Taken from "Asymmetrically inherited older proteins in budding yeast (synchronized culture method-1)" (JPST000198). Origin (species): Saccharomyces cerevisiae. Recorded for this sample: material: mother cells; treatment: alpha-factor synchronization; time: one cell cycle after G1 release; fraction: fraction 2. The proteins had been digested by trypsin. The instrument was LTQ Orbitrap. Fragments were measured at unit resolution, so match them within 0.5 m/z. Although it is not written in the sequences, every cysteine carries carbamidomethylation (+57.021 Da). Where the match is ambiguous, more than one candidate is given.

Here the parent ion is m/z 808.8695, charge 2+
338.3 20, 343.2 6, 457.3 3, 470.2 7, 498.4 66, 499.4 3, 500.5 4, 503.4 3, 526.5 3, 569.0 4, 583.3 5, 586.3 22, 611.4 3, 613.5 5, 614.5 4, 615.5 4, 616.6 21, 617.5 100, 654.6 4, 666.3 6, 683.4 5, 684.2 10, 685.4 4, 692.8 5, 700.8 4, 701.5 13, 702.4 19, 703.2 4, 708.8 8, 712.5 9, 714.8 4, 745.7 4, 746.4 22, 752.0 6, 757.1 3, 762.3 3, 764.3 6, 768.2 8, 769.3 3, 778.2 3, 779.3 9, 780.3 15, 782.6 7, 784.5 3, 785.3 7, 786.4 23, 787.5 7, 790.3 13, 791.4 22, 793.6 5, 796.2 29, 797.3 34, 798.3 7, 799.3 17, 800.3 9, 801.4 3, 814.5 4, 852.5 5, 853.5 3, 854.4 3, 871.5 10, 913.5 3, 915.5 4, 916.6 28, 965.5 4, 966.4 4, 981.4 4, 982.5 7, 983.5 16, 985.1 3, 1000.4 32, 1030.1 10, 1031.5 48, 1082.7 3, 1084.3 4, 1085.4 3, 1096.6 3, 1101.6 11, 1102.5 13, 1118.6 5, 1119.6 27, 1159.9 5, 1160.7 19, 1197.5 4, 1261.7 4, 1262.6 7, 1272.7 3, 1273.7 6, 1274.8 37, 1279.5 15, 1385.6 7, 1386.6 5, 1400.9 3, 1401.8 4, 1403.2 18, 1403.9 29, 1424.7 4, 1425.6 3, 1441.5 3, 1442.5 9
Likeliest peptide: NVENEDIGELCYR(+6) (99%)
Formula: C60[13C]6H103N19O26S
Theoretical neutral mass: 1615.7244 Da
Precursor error: +0.1 ppm
Intensity explained: 42%
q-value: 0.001
Observed mass: 1615.724 Da
Stretches of unproven order: N1-V2, L10-C11, Y12-R13
Ions assigned:
343.2 b3+
457.3 b4+
586.3 b5+
617.5 y4+
683.4 b6-H2O+
701.5 b6+
702.4 y11++
746.4 y5+
786.4 y6-NH3+ or a7+
814.5 b7+
854.4 b8-NH3+
871.5 b8+
916.6 y7+
982.5 b9-H2O+
983.5 b9-NH3+
1000.4 b9+
1031.5 y8+
1096.6 b10-NH3+
1160.7 y9+
1273.7 b11+
1274.8 y10+
1403.9 y11+